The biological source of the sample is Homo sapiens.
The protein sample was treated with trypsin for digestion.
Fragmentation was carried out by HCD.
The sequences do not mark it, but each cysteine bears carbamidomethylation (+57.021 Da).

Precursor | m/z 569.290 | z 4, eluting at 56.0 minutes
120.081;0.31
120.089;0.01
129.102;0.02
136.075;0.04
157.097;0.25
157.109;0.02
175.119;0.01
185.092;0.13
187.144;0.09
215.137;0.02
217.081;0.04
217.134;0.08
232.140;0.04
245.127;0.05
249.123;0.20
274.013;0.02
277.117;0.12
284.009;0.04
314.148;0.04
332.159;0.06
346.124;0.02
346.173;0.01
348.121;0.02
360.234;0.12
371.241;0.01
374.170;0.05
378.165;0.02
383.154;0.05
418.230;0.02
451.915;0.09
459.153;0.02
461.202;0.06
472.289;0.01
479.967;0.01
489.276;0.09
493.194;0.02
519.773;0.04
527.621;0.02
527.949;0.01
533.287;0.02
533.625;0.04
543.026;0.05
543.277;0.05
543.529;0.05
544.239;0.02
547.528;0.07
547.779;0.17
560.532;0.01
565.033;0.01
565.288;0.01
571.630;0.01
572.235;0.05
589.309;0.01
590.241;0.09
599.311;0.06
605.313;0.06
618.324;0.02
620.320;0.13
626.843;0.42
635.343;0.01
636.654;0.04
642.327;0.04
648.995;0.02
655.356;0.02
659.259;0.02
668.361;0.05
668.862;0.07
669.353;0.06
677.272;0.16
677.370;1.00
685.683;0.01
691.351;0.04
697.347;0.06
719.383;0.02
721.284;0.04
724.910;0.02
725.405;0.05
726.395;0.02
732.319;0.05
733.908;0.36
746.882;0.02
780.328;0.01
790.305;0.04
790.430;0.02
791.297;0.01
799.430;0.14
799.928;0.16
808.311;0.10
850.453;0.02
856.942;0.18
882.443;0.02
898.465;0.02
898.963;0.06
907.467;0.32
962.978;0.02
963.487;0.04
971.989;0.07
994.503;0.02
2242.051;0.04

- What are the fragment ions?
  175.119 is y1 +R, 232.140 is y2 +G, 360.234 is y3 +K, 489.276 is y4 +E, 620.320 is y5 +M, 719.383 is y6 +V, 882.443 is y7 +Y, 519.773 is y8²⁺ +R, 626.843 is y10²⁺ +LT, 418.230 is y10³⁺, 677.370 is y11²⁺ +T, 451.915 is y11³⁺, 733.908 is y12²⁺ +L, 799.430 is y13²⁺ +M, 533.287 is y13³⁺, 856.942 is y14²⁺ +D, 571.630 is y14³⁺, 907.467 is y15²⁺ +T, 605.313 is y15³⁺, 971.989 is y16²⁺ +E, 697.347 is y17³⁺ +F, 547.528 is y18⁴⁺ +P, 185.092 is b2 +SP, 332.159 is b3 +F, 461.202 is b4 +E, 677.272 is b6 +TD, 808.311 is b7 +M, 157.109 is y1-H2O, 618.324 is y10-NH3²⁺, 668.361 is y11-H2O²⁺, 668.862 is y11-NH3²⁺, 724.910 is y12-H2O²⁺, 790.430 is y13-H2O²⁺, 898.465 is y15-H2O²⁺, 898.963 is y15-NH3²⁺, 962.978 is y16-H2O²⁺, 314.148 is b3-H2O, 544.239 is b5-H2O, 659.259 is b6-H2O, 790.305 is b7-H2O, 157.097 is a2, 565.033 is prec-NH3⁴⁺, 187.144 is internal LT-CO, 215.137 is internal LT, 217.081 is internal TD, 217.134 is internal PF-CO, 245.127 is internal PF, 249.123 is internal FE-CO, 277.117 is internal FE, 346.124 is internal ETD, 348.121 is internal TDM, 371.241 is internal LTR, 374.170 is internal PFE, 378.165 is internal FET, 472.289 is internal TLTR, 493.194 is internal FETD, 590.241 is internal PFETD, 721.284 is internal PFETDM, 120.081 is imm F, 136.075 is imm Y, 547.779 is y18⁴⁺ M+1, 565.288 is prec-NH3⁴⁺ M+1, 799.928 is y13²⁺ M+1, 963.487 is y16-H2O²⁺ M+1

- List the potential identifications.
  SPFETDMLTLTRYVMEKGR, 0.90